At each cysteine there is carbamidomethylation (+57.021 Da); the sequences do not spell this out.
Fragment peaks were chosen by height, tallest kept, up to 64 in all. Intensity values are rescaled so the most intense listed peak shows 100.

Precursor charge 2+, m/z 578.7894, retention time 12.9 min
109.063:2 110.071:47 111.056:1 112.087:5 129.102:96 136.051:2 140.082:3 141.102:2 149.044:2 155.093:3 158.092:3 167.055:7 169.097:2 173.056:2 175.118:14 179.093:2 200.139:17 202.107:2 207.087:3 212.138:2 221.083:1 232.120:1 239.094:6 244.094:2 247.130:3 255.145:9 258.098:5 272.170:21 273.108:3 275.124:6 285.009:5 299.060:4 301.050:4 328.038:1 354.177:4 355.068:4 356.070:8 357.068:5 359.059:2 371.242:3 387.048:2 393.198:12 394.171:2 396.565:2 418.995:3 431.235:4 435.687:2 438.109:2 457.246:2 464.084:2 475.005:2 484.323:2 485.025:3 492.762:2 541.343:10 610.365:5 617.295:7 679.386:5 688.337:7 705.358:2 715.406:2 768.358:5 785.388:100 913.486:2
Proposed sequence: GDAKPAGEQQR (confident)
Modifications: none
Calculated monoisotopic mass: 1155.5632 Da
Matched intensity: 34%
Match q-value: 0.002
Termini: one end was not made by the enzyme
Order not shown by the fragments: G1-D2, G7-E8
Fragment annotation: 785.388 y7+ | 175.118 y1+ | 393.198 y7++ | 688.337 y6+ | 617.295 y5+ | 768.358 y7-NH3+ | 112.087 imm(R-NH3) | 354.177 b4-H2O+ | 431.235 y3+ | 158.092 y1-NH3+ | 173.056 b2+ | 457.246 y8++ | 913.486 y8+ | 244.094 b3+ | 492.762 y9++

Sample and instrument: The proteins were cleaved with trypsin. MS2 spectra: HCD, acquired on Q Exactive HF.